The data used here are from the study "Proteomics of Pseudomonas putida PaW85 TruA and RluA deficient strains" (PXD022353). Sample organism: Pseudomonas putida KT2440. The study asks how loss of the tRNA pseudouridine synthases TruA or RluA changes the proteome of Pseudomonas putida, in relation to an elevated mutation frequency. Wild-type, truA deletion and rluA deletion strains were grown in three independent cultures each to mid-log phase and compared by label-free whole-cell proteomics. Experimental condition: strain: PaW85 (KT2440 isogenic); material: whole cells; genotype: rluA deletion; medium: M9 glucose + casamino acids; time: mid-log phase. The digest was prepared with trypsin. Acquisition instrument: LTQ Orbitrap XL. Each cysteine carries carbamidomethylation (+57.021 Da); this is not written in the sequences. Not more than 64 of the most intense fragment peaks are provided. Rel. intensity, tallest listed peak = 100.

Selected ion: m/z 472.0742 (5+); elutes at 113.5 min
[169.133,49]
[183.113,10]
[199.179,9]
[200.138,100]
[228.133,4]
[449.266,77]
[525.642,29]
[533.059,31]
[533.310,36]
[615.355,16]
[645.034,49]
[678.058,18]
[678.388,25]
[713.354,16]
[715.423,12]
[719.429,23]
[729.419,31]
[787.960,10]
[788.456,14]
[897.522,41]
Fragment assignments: 615.36 [y6] | 897.52 [y9 +PGK] | 449.27 [y9++] | 719.43 [y14++] | 787.96 [y15++ +H] | 525.64 [y15+++] | 645.03 [y19+++] | 678.06 [y20+++ +V] | 228.13 [b2 +NI] | 200.14 [a2] | 678.39 [y20+++ iso1] | 788.46 [y15++ iso1]
Proposed peptide: NIPVGSTIHGIELKPGKGAQIAR
Probability correct: 90%
Precursor mass error: -1.7 ppm | Share of listed intensity explained: 68% | Bonds covered: 7 of 22 | Neutral mass: 2355.335 Da